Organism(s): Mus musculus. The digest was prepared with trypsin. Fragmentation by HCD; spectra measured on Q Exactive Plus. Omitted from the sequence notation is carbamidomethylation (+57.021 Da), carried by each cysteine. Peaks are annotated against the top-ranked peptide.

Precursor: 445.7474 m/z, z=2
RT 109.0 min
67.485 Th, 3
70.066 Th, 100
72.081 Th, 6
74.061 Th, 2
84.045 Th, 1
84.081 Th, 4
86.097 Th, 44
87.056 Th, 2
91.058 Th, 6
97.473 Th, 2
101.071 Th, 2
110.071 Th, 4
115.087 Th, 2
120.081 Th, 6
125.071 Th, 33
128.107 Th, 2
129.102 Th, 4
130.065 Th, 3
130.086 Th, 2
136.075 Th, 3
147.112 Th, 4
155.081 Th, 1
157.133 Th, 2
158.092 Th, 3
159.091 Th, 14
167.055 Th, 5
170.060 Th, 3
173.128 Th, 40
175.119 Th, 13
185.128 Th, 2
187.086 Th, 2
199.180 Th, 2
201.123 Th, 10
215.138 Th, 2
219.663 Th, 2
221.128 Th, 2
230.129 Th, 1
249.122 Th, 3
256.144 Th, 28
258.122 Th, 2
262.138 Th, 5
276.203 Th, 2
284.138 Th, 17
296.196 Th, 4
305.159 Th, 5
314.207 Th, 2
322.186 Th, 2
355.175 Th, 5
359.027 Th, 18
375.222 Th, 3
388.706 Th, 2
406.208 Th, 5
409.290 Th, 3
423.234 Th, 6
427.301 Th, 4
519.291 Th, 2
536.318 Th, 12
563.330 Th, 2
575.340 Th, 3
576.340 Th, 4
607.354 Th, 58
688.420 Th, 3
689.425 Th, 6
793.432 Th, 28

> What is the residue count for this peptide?
Residues: 7.

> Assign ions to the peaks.
ion	m/z
y1 +R	175.119
y3 +FT	423.234
y4 +I	536.318
y5 +A	607.354
b2 +WP	284.138
b3 +A	355.175
y1-NH3	158.092
y3-NH3	406.208
y4-NH3	519.291
a2	256.144
internal AI-CO	157.133
internal AI	185.128
internal FT-CO	221.128
internal FT	249.122
imm. P	70.066
imm. T	74.061
imm. L/I	86.097
imm. F	120.081
imm. W	159.091

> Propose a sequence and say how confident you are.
{"WPAIFTR": "good"}

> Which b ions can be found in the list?
b2 and b3.

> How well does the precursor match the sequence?
Compared with the calculated m/z (445.7478), the error amounts to -0.9 ppm.

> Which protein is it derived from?
Hepatocyte growth factor-like protein (Mst1, P26928), residues 695 to 701.